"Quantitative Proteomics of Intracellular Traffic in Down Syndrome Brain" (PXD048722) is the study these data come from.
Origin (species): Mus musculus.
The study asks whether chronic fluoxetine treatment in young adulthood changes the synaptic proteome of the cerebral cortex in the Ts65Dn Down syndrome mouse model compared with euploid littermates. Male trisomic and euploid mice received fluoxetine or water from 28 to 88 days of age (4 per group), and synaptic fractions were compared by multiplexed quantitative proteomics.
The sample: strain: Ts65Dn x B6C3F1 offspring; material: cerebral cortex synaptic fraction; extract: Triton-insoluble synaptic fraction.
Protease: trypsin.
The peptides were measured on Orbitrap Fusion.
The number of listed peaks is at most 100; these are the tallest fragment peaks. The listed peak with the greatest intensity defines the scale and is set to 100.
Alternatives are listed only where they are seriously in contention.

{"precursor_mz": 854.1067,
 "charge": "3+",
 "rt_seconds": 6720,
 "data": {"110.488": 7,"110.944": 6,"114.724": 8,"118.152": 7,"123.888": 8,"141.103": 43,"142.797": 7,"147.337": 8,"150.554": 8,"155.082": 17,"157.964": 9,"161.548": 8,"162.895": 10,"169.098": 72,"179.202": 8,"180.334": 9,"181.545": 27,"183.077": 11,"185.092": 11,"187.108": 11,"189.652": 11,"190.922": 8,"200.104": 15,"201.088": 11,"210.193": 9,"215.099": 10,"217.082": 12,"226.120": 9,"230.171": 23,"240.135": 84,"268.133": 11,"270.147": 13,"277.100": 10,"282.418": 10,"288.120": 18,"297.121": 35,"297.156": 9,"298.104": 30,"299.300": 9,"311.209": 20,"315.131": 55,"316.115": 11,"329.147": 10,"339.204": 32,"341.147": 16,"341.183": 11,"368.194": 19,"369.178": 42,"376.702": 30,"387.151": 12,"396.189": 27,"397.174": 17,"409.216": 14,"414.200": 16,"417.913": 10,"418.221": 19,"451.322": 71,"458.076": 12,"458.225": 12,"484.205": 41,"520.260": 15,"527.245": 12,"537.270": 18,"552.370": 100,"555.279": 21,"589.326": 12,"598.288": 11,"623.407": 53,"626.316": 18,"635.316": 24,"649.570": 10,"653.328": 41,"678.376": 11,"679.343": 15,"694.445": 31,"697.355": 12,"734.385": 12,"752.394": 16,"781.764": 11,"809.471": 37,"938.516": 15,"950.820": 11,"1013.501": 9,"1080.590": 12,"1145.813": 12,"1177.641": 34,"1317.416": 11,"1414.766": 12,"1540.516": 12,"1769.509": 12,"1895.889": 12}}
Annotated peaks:
- 183.077: b2-NH3
- 200.104: b2
- 240.135: int(PAA)
- 270.147: int(TPA)
- 288.120: int(TDA)
- 297.121: b3-H2O
- 298.104: b3-NH3
- 315.131: b3
- 316.115: int(AED)
- 329.147: int(DAAA)
- 339.204: int(VPAA)
- 341.183: int(TPAA)
- 369.178: int(PAAE)
- 387.151: int(AAED)
- 396.189: b4-H2O
- 397.174: b4-NH3
- 414.200: b4
- 451.322: y1
- 484.205: int(PAAED)
- 552.370: y2
- 555.279: int(PAAVTD)
- 589.326: y9++
- 623.407: y3
- 635.316: b7-H2O
- 653.328: b7
- 694.445: y4
- 734.385: b8-H2O
- 752.394: b8
- 809.471: y5
- 938.516: y6
- 1080.590: y8
- 1177.641: y9
Top candidate: QADVPAAVTDAAATTPAAEDAATK[TMTpro], 99%
Mods: a TMTpro tag on K24 | Formula: C102[13C]7H179N27[15N]2O41 | Error: -0.2 ppm | Bonds covered: 13 of 23 | Protein match: Neuromodulin (Gap43, P06837) | Protein positions: 158-181 | Species: Mus musculus | Order taken from the database: Q1-A2, P5-A7, T9-T15